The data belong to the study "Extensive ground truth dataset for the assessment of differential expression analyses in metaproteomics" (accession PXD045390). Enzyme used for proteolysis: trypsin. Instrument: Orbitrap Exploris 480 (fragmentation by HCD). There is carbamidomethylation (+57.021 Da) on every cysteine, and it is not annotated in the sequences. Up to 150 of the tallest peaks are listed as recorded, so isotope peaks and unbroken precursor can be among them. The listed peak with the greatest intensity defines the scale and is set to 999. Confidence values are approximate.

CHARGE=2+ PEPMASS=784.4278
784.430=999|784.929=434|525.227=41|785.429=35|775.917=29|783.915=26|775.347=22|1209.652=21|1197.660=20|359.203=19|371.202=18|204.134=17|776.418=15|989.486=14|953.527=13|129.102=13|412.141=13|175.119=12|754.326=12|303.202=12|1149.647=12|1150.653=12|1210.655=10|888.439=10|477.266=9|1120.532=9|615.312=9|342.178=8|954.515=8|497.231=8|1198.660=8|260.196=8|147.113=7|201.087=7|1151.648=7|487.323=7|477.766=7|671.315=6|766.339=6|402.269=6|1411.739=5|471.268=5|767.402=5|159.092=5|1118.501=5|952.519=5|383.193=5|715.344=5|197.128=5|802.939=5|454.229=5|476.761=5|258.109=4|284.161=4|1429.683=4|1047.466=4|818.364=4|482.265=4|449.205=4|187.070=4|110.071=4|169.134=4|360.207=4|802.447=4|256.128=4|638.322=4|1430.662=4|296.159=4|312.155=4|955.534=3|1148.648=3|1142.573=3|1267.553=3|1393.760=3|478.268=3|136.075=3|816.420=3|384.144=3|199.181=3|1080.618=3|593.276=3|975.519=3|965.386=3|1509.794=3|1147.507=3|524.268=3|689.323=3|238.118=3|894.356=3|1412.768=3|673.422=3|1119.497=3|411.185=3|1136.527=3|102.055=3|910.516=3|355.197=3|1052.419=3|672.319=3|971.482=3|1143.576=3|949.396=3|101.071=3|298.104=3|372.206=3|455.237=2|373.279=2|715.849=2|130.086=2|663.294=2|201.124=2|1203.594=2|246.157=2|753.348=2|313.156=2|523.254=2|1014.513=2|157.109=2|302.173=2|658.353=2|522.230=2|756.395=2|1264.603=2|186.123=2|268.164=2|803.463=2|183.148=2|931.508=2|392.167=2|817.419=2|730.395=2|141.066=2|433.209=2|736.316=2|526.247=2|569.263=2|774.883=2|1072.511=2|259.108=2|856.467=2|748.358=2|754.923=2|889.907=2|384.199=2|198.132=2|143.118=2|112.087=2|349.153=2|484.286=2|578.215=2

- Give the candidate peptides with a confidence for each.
  RVDLLNQAGIEPSR
ID confidence: confident, 99%

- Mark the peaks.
  101.071 imm Q, 102.055 imm E, 112.087 imm R-NH3, 157.109 y1-H2O, 175.119 y1, 342.178 y3-NH3, 359.203 y3, 360.207 y3+i, 371.202 b3, 372.206 b3+i, 484.286 b4, 658.353 y6, 775.917 precursor-NH3^2, 776.418 precursor-NH3^2+i, 784.430 precursor^2, 784.929 precursor^2+i, 785.429 precursor^2+2i, 910.516 b8, 971.482 y9, 1080.618 b10, 1197.660 y11, 1198.660 y11+i, 1209.652 b11, 1210.655 b11+i, 1393.760 b13, 1411.739 y13